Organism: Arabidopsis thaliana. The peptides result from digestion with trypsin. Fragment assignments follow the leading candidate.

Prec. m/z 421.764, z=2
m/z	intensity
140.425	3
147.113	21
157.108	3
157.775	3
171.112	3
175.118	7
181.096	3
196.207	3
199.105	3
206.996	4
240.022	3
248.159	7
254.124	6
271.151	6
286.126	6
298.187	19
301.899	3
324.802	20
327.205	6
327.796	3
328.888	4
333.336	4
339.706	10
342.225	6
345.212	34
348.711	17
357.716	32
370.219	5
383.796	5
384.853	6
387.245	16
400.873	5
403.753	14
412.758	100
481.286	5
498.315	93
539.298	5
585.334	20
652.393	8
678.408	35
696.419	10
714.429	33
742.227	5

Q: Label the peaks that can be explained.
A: 412.758 -> parent-H2O++, 498.315 -> b4+, 678.408 -> b6-H2O+, 345.212 -> y3+, 147.113 -> y1+, 298.187 -> b5++, 348.711 -> b6++, 696.419 -> b6+, 339.706 -> b6-H2O++, 248.159 -> y2+, 342.225 -> a3+, 254.124 -> b2-NH3+, 327.205 -> y3-H2O+, 271.151 -> b2+, 481.286 -> b4-NH3+, 370.219 -> b3+

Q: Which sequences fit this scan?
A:
- RNVKPTK, 98%

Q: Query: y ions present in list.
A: y1, y2 and y3.

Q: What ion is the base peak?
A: You are looking at parent-H2O++ at m/z 412.758, which corresponds to the whole peptide after loss of water.

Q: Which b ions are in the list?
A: b2, b3, b4, b5 and b6.

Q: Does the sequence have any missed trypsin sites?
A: After R1; 1 in total.